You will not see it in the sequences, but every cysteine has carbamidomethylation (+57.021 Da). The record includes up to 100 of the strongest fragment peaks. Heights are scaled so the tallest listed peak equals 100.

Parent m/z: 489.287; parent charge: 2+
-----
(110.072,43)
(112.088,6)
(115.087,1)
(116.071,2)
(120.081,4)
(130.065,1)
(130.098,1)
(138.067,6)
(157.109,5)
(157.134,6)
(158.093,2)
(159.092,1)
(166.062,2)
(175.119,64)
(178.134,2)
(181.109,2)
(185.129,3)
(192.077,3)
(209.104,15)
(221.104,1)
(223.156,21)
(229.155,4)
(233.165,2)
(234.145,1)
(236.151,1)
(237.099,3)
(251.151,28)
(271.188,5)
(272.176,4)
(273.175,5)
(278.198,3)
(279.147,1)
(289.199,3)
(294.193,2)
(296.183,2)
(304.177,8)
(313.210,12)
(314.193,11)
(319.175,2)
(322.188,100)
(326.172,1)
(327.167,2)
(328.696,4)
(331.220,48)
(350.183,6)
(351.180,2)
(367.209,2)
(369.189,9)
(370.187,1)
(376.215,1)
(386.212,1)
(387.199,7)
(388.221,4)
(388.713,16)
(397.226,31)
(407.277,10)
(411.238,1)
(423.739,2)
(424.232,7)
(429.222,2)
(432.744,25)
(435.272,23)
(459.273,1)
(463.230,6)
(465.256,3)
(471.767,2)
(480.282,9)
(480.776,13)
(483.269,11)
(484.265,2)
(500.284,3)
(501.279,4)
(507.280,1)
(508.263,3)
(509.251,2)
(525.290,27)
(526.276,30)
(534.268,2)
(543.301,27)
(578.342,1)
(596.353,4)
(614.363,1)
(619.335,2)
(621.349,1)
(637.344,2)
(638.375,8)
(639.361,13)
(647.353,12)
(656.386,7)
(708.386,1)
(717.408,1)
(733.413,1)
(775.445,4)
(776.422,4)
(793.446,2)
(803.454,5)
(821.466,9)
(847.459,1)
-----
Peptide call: IAHLPDRR (confident)
Mods: none; Chemical formula: C42H72N16O11; Theoretical neutral mass: 976.5566 Da; Share of listed intensity explained: 82%; Bond coverage: 6 of 7; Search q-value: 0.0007; Protein match: Phosphoenolpyruvate carboxykinase, cytosolic [GTP] (PCK1, P35558); Position in protein: 219-226; Order not shown by the fragments: P5-D6
Peak identities: 175.119: y1 | 331.220: y2 | 543.301: y4 | 656.386: y5 | 328.696: y5²⁺ | 793.446: y6 | 397.226: y6²⁺ | 432.744: y7²⁺ | 185.129: b2 | 322.188: b3 | 435.272: b4 | 647.353: b6 | 803.454: b7 | 157.109: y1-H2O | 158.093: y1-NH3 | 313.210: y2-H2O | 314.193: y2-NH3 | 429.222: y3-NH3 | 525.290: y4-H2O | 526.276: y4-NH3 | 638.375: y5-H2O | 639.361: y5-NH3 | 776.422: y6-NH3 | 388.221: y6-H2O²⁺ | 388.713: y6-NH3²⁺ | 847.459: y7-NH3 | 423.739: y7-H2O²⁺ | 424.232: y7-NH3²⁺ | 304.177: b3-H2O | 157.134: a2 | 294.193: a3 | 407.277: a4 | 480.282: prec-H2O²⁺ | 480.776: prec-NH3²⁺ | 181.109: AH-CO internal | 209.104: AH internal | 223.156: HL-CO internal | 251.151: HL internal | 326.172: LPD internal | 369.189: PDR internal | 463.230: HLPD internal | 110.072: immonium H | 112.088: immonium R-NH3

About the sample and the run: Derived from Homo sapiens. Proteins were digested with trypsin. Instrument: Q Exactive; fragmentation: HCD.